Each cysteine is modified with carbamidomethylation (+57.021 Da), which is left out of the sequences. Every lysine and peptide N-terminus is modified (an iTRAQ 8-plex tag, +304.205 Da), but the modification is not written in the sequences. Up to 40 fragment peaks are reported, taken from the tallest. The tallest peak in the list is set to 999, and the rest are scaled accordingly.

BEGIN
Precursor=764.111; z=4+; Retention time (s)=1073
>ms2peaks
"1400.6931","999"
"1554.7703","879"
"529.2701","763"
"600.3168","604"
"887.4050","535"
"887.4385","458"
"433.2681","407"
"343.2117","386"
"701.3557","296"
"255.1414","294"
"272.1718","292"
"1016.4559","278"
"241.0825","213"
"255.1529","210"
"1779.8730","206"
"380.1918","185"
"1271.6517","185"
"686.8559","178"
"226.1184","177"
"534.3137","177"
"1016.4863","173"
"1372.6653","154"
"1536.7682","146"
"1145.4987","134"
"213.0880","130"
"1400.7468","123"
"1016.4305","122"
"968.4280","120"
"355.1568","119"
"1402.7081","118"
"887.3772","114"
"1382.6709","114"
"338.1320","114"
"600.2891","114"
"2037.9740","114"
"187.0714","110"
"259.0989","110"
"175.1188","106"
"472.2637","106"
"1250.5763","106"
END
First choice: QTPERPEEEPGPQEEEGETAGEAPR, confident, 99%
Formula: C119[13C]7H197N36[15N]O51
Explained intensity: 73%
Bonds covered: 15 of 24
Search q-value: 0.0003
Protein match: Spectrin beta chain (SPTB, A0ABI8ABE0)
Protein positions: 2080-2104
Taxon: Felis catus
Residues the ladder does not order: P3-E8, P10-G11, P12-Q13, G17-E18, G21-E22
Ion assignments:
  175.1188 y1
  187.0714 internal EG
  226.1184 internal PQ
  255.1414 y2-NH3
  272.1718 y2
  343.2117 y3
  380.1918 internal PGPQ
  433.2681 b1
  529.2701 y5
  534.3137 b2
  600.3168 y6
  701.3557 y7
  887.4050 y9
  1016.4559 y10
  1145.4987 y11
  1271.6517 b8
  1382.6709 b9-H2O
  1400.6931 b9
  1536.7682 b11-H2O
  1554.7703 b11
  1779.8730 b13
  2037.9740 b15

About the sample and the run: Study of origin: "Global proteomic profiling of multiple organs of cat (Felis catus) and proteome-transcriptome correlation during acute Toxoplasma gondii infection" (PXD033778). This sample is of Felis catus origin. Experimental condition: time: 7 days post-infection. The protein sample was treated with trypsin for digestion. Source instrument: TripleTOF 5600.